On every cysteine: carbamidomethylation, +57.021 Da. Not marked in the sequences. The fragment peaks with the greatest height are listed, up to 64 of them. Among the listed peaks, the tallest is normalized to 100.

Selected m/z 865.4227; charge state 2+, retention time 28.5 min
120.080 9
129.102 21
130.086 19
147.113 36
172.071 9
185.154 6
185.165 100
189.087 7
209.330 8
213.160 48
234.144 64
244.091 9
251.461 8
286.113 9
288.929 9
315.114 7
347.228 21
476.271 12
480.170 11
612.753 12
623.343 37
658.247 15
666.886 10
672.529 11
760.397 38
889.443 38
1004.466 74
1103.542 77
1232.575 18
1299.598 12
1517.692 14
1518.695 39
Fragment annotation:
m/z 120.08: imm. F
m/z 129.10: y1-H2O
m/z 130.09: y1-NH3
m/z 147.11: y1
m/z 172.07: internal GN
m/z 185.17: a2
m/z 213.16: b2
m/z 234.14: y2
m/z 244.09: internal NE
m/z 286.11: internal GNN
m/z 347.23: y3
m/z 476.27: y4
m/z 623.34: y5
m/z 760.40: y6
m/z 889.44: y7
m/z 1004.47: y8
m/z 1103.54: y9
m/z 1232.58: y10
m/z 1517.69: y13
Peptide call: VLGNNEVDEHFELSK
Confidence: 0.99
Not ruled out: none
Modified residues: none; Chemical formula: C75H116N20O27; Calculated mass: 1728.8319 Da; Precursor mass error: -0.6 ppm; Matched intensity: 81%; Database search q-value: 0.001; Protein match: Alkyl hydroperoxide reductase C (ahpC, P21762); Location: 15-29; Observed mass: 1728.831 Da; Residues whose order the peaks leave open: V1-L2, G3-N5

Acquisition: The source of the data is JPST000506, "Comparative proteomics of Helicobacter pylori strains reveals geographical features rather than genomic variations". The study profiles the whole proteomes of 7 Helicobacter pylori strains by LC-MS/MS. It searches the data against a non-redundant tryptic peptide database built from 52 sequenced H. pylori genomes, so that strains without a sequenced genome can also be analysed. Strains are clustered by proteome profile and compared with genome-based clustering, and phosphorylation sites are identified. Sample conditions: organism: Helicobacter pylori. Protease used: trypsin.